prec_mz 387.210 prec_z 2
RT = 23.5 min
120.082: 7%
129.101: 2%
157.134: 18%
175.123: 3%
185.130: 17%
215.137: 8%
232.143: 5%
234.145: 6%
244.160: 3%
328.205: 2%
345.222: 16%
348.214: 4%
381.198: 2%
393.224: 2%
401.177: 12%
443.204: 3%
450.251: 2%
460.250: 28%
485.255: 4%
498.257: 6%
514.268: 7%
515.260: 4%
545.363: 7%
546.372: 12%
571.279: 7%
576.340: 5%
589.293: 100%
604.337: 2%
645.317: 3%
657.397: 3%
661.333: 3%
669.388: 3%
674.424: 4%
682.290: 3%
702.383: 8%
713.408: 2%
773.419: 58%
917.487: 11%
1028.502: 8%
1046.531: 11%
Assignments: 157.134 a2 | 175.123 y1 | 185.130 b2 | 232.143 y2 | 328.205 y3-NH3 | 345.222 y3 | 460.250 y4 | 571.279 y5-H2O | 589.293 y5 | 702.383 y6 | 773.419 precursor
Match: ALEDLGR 99%
Mods: none | Molecular formula: C32H56N10O12 | Calculated monoisotopic mass: 772.4079 Da | Backbone bonds with an ion: 6 of 6 | Residues whose order the peaks leave open: none

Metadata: The proteins had been digested by trypsin.